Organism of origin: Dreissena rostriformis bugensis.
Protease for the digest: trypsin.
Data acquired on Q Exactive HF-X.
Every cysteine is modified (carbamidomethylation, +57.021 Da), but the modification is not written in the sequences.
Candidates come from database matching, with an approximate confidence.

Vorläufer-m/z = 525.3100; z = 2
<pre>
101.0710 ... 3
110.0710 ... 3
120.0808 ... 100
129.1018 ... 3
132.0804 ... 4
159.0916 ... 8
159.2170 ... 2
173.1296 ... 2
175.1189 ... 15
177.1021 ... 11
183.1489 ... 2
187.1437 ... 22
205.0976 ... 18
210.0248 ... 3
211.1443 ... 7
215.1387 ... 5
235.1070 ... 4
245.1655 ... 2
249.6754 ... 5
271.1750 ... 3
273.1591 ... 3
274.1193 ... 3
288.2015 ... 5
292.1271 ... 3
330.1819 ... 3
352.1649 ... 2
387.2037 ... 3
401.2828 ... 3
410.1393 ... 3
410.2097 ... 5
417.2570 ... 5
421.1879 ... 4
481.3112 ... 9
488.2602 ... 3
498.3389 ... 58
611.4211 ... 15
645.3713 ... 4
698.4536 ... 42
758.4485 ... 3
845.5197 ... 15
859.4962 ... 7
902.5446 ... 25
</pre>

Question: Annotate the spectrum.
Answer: y1 = 175.1189; y2 = 288.2015; y3 = 401.2828; y4 = 498.3389; y4 2+ = 249.6754; y5 = 611.4211; y6 = 698.4536; y7 = 845.5197; y8 = 902.5446; b2 = 205.0976; b3 = 352.1649; y2-NH3 = 271.1750; y4-NH3 = 481.3112; b4-H2O = 421.1879; a2 = 177.1021; int LP-CO = 183.1489; int LP = 211.1443; int FS = 235.1070; int GFS-H2O = 274.1193; int GFS = 292.1271; imm. F = 120.0808

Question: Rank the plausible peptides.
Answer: FGFSLPIIR (99%)

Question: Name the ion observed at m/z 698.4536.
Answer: The peak at m/z 698.4536 belongs to y6, i.e. the last 6 residues (SLPIIR), charge 1+.

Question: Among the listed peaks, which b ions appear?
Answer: b2 and b3.

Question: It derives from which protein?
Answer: Acyltransferase (DPMN_131827, A0A9D4FUQ8, Dreissena polymorpha), residues 292 to 300.

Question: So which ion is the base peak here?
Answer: m/z 120.0808 = imm. F; the immonium ion of phenylalanine.